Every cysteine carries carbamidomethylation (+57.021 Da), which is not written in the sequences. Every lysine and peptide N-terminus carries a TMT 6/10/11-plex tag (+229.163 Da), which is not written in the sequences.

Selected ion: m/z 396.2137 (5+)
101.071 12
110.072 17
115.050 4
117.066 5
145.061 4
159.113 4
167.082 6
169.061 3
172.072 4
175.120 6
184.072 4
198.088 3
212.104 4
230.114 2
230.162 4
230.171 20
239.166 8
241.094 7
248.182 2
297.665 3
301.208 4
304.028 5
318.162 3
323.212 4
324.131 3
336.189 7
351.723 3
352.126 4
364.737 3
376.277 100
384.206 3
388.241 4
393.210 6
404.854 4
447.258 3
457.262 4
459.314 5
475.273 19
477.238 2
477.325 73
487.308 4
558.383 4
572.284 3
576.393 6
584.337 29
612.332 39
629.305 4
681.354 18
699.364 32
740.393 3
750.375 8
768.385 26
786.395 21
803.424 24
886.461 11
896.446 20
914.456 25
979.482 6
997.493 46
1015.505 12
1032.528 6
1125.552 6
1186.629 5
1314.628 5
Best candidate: ASSHSSQTQGGGSVTK
Assignment confidence: very high
Monoisotopic mass: 1976.0329 Da | Matched intensity: 82% | Backbone bonds with an ion: 14 of 15 | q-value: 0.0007 | Protein: Prelamin-A/C (LMNA, P02545) | Location: 402-417 | Order not fixed by the main ion series: none
Annotated peaks:
  101.071 immonium Q
  110.072 immonium H
  115.050 int(GG)
  117.066 int(GS-28)
  145.061 int(GS)
  172.072 int(GGG)
  212.104 int(QT-18)
  230.114 int(QT)
  230.162 y2-18^2
  230.171 cleaved tag
  239.166 y2^2
  297.665 b4-18^2
  301.208 b1
  323.212 y4-18^2
  351.723 y5-18^2
  376.277 y1
  388.241 b2
  457.262 b3-18
  459.314 y2-18
  475.273 b3
  477.325 y2
  558.383 y3-18
  572.284 b9^2
  576.393 y3
  584.337 a4
  612.332 b4
  629.305 b11^2
  681.354 b5-18
  699.364 b5
  768.385 b6-18
  786.395 b6
  886.461 a7
  896.446 b7-18
  914.456 b7
  997.493 b8-18
  1015.505 b8
  1125.552 b9-18
  1314.628 b12

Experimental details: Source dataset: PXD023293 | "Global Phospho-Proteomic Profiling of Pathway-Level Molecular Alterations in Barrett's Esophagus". The sample originates from Homo sapiens. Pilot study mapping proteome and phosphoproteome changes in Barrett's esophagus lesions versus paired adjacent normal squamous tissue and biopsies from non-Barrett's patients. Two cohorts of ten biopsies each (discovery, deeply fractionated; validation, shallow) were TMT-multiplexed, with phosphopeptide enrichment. The sample: material: esophageal biopsy; multiplexed: Barrett's esophagus, paired adjacent normal and non-Barrett's control biopsies. The proteins were cleaved with trypsin. MS instrument: Q Exactive HF-X. Peaks come from MaxQuant's processed lists, in which most multiply charged fragments are given as 1+.